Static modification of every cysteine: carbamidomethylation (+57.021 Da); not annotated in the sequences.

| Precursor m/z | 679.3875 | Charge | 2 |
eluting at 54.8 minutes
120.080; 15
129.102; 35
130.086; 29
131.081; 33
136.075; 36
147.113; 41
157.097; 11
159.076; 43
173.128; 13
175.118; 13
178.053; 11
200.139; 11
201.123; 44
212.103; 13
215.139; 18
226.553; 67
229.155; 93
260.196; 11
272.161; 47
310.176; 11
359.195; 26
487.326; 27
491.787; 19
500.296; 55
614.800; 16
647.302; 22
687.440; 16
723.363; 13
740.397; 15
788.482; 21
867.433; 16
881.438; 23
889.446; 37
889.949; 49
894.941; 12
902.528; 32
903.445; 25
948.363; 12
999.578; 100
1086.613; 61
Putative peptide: SAISPNTTVNIIK, probability 99%
Chemical formula: C59H104N16O20; Theoretical neutral mass: 1356.7613 Da; Error: -0.6 ppm; Source protein: Aspartate carbamoyltransferase (Ferpe_0278, H9UA76); Order not fixed by the main ion series: S1-A2, T8-V9, N10-I11
Peak assignments:
| m/z | ion |
|---|---|
| 147.113 | y1 |
| 260.196 | y2 |
| 487.326 | y4 |
| 687.440 | y6 |
| 788.482 | y7 |
| 902.528 | y8 |
| 999.578 | y9 |
| 500.296 | y9 2+ |
| 1086.613 | y10 |
| 159.076 | b2 |
| 272.161 | b3 |
| 359.195 | b4 |
| 129.102 | y1-H2O |
| 130.086 | y1-NH3 |
| 491.787 | y9-NH3 2+ |
| 131.081 | a2 |
| 173.128 | int. IS-CO |
| 201.123 | int. IS |
| 212.103 | int. PN |

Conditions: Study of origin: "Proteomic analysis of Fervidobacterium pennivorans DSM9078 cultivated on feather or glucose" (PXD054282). Sample species: Fervidobacterium pennivorans DSM 9078. Proteolysis: trypsin. These spectra were measured on Orbitrap Exploris 480.